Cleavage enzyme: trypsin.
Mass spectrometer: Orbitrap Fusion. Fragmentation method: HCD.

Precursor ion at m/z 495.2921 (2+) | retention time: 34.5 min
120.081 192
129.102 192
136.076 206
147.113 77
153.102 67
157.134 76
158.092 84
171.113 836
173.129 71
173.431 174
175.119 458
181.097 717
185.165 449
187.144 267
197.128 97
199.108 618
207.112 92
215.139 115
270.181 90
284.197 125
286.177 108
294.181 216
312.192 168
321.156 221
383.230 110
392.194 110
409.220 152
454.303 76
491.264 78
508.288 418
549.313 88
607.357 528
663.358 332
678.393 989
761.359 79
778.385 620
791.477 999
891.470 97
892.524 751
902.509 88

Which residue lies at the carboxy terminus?
R, arginine.

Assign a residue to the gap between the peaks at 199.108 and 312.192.
The match is leucine or isoleucine (L/I): gap 113.084, residue mass 113.084.

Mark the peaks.
175.119  y1
409.220  y3
508.288  y4
607.357  y5
678.393  y6
791.477  y7
892.524  y8
199.108  b2
312.192  b3
383.230  b4
158.092  y1-NH3
321.156  y2-NH3
392.194  y3-NH3
491.264  y4-NH3
181.097  b2-H2O
294.181  b3-H2O
171.113  a2
284.197  a3
187.144  internal TL-CO
197.128  internal TL-H2O
215.139  internal TL
270.181  internal AVV
286.177  internal TLA
136.076  immonium Y

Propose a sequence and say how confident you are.
PTLAVVAYR
Posterior probability: 0.99

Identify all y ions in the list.
y1, y3, y4, y5, y6, y7 and y8.

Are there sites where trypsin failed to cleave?
None were missed.

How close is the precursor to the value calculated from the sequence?
Calc. m/z 495.2926, error -0.9 ppm.

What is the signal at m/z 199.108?
That's b2 at m/z 199.108, in other words the first 2 residues (PT), charge 1+.